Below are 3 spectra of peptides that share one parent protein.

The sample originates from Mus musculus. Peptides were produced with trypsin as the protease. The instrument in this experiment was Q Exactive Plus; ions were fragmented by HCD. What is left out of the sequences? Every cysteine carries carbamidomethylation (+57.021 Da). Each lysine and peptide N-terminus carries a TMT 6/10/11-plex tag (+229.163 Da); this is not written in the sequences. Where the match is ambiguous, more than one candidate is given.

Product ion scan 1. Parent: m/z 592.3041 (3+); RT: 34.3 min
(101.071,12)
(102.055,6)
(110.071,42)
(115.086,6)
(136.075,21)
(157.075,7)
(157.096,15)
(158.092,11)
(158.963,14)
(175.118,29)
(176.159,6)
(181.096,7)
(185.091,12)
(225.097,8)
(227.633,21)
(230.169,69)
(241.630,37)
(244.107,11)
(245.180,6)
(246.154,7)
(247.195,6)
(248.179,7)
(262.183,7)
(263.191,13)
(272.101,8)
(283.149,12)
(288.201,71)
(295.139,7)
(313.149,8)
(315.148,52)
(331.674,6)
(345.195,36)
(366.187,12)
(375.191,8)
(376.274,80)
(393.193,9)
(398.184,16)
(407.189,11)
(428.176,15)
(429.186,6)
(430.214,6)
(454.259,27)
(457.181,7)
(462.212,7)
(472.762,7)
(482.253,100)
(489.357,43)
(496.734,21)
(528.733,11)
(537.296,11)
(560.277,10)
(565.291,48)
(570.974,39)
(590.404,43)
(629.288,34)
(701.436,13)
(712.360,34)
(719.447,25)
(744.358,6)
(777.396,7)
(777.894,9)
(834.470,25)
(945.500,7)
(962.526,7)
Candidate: DHM[+15.9949]PSQDETLK
Reliability: 99%
Could also be: n/a
Fragment annotation: 376.27 y1 | 489.36 y2 | 245.18 y2(2+) | 590.40 y3 | 719.45 y4 | 834.47 y5 | 962.53 y6 | 345.20 b1 | 482.25 b2 | 241.63 b2(2+) | 629.29 b3 | 315.15 b3(2+) | 407.19 b5(2+) | 528.73 b7(2+) | 701.44 y4-H2O | 945.50 y6-NH3 | 472.76 y6-H2O(2+) | 565.29 b3-CH4SO | 398.18 b5-H2O(2+) | 462.21 b6-H2O(2+) | 454.26 a2 | 570.97 precursor-CH4SO(3+) | 157.10 internal PS-CO | 185.09 internal PS | 295.14 internal PSQ-H2O | 313.15 internal PSQ | 428.18 internal PSQD | 101.07 immonium Q | 102.06 immonium E | 110.07 immonium H | 230.17 cleaved tag

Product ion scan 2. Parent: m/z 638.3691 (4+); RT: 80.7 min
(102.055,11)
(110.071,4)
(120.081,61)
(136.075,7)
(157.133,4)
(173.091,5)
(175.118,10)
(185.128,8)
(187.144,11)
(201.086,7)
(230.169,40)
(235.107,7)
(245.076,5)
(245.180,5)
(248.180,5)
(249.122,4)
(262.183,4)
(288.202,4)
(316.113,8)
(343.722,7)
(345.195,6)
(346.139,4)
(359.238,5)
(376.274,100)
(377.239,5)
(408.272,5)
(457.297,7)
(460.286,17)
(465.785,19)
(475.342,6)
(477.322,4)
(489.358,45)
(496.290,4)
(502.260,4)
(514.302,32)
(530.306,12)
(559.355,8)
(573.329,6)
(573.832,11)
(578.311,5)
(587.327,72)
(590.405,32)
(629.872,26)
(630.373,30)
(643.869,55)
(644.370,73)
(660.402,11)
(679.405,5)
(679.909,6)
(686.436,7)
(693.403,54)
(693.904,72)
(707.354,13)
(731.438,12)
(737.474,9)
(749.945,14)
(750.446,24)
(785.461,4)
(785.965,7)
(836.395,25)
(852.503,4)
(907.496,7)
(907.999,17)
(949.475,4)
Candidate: DIKDENIVIAEDFTIK
Reliability: 99%
Could also be: n/a
Fragment annotation: 376.27 y1 | 489.36 y2 | 245.18 y2(2+) | 590.41 y3 | 737.47 y4 | 852.50 y5 | 345.20 b1 | 408.27 b3(2+) | 465.79 b4(2+) | 530.31 b5(2+) | 587.33 b6(2+) | 643.87 b7(2+) | 693.40 b8(2+) | 749.95 b9(2+) | 785.46 b10(2+) | 907.50 b12(2+) | 157.13 internal IA-CO | 173.09 internal AE-CO | 185.13 internal IA | 201.09 internal AE | 245.08 internal DE | 249.12 internal FT | 316.11 internal AED | 102.06 immonium E | 120.08 immonium F | 230.17 cleaved tag | 644.37 b7(2+) M+1 | 693.90 b8(2+) M+1 | 750.45 b9(2+) M+1 | 785.97 b10(2+) M+1

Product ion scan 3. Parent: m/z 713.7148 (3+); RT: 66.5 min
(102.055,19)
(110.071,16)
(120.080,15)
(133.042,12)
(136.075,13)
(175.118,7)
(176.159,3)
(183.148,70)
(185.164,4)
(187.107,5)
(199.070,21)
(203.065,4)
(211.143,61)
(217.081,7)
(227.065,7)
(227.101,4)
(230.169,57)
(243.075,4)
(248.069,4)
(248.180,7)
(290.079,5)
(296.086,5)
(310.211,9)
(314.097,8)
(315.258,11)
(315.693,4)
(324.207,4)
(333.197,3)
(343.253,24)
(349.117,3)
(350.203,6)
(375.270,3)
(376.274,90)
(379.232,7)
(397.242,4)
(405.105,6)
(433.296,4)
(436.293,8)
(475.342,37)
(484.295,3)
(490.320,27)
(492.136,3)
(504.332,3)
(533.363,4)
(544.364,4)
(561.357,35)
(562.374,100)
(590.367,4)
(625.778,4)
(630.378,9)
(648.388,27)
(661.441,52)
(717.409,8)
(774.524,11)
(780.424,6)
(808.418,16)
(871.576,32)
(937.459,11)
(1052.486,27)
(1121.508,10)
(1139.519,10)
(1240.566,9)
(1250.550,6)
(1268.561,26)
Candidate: LFASCEDSEPLVSVK
Reliability: 99%
Could also be: n/a
Fragment annotation: 376.27 y1 | 475.34 y2 | 562.37 y3 | 661.44 y4 | 774.52 y5 | 871.58 y6 | 436.29 y6(2+) | 343.25 b1 | 490.32 b2 | 561.36 b3 | 648.39 b4 | 808.42 b5 | 937.46 b6 | 1052.49 b7 | 1139.52 b8 | 1268.56 b9 | 544.36 y3-H2O | 630.38 b4-H2O | 1121.51 b8-H2O | 1250.55 b9-H2O | 315.26 a1 | 533.36 a3 | 780.42 a5 | 1240.57 a9 | 183.15 internal PL-CO | 187.11 internal VS | 199.07 internal SE-H2O | 203.07 internal DS | 211.14 internal PL | 217.08 internal SE | 227.10 internal EP | 248.07 internal SC | 290.08 internal CE | 310.21 internal PLV | 397.24 internal PLVS | 405.11 internal CED | 492.14 internal SCED | 102.06 immonium E | 120.08 immonium F | 133.04 immonium C(cam) | 230.17 cleaved tag

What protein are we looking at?
PAS domain-containing serine/threonine-protein kinase (Pask, Q8CEE6).

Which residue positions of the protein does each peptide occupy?
DHMPSQDETLK (444-454), LFASCEDSEPLVSVK (609-623), DIKDENIVIAEDFTIK (1188-1203).

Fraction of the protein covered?
They account for 42 of the protein's 1383 residues (3%).